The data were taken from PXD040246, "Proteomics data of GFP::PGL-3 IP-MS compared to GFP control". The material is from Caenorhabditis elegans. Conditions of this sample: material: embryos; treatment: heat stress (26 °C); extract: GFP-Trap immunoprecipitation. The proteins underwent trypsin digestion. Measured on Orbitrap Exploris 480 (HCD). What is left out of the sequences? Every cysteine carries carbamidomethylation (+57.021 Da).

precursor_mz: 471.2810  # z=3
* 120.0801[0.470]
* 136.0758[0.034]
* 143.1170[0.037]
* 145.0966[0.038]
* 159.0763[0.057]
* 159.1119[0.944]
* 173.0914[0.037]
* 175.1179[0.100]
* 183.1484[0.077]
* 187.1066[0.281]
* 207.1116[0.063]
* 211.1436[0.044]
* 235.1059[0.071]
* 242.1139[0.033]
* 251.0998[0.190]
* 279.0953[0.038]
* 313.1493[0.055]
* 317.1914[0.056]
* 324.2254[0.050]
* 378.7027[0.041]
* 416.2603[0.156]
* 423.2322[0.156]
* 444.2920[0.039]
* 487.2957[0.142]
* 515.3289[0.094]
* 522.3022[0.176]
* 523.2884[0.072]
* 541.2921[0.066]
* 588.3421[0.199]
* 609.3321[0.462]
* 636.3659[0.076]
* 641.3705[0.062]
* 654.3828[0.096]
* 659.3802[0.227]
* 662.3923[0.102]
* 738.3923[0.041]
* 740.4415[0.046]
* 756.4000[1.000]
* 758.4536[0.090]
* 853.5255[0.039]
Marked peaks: [(175.1179, "y(1)"), (317.1914, "y(3)"), (416.2603, "y(4)"), (487.2957, "y(5)"), (588.3421, "y(6)"), (659.3802, "y(7)"), (758.4536, "y(8)"), (159.0763, "b(2)"), (541.2921, "b(6)"), (654.3828, "b(7)"), (641.3705, "y(7)-18"), (740.4415, "y(8)-18"), (853.5255, "y(9)-18"), (242.1139, "b(3)-18"), (313.1493, "b(4)-18"), (523.2884, "b(6)-18"), (636.3659, "b(7)-18"), (324.2254, "internal-PIL")]
Candidate peptides:
1. TGTAPILVATAVAAR	very strong
Modifications: none
Bonds covered: 9 of 14
Source protein: ATP-dependent RNA helicase laf-1 (laf-1, D0PV95)
Position in protein: 540-554
Species: Caenorhabditis elegans
Order not shown by the fragments: T1-G2, T3-I6